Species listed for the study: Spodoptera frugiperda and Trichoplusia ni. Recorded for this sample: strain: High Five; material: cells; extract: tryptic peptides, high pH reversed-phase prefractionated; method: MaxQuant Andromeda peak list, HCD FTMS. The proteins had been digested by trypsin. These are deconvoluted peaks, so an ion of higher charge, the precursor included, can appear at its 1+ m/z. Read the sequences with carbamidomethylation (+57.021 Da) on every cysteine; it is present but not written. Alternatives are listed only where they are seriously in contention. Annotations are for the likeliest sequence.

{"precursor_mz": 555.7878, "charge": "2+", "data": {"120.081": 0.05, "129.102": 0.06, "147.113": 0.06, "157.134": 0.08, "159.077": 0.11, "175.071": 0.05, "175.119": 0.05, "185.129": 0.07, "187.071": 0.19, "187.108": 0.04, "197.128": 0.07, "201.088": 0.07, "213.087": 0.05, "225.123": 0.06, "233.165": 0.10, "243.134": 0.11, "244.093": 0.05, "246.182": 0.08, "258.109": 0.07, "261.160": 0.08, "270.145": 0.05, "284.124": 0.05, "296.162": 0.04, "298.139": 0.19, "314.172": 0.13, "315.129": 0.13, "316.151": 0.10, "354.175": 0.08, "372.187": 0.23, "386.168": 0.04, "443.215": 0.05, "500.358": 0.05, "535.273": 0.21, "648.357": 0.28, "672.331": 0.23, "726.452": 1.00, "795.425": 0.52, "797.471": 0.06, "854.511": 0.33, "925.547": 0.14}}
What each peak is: imm(F) (120.08), y1-18 (129.10), y1 (147.11), a2 (175.07), y2 (246.18), b3-18 (298.14), b3 (316.15), y5 (535.27), y6 (648.36), y7 (795.43)
Call: DSIFISSDVK
Match probability: 99%
Chemical formula: C49H79N11O18
Theoretical neutral mass: 1109.5605 Da
Error: +0.5 ppm
Intensity explained: 30%
Bonds covered: 5 of 9
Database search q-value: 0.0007
Taxon: Trichoplusia ni
Precursor neutral mass: 1109.561 Da
Residues the ladder does not order: D1-I3, S6-D8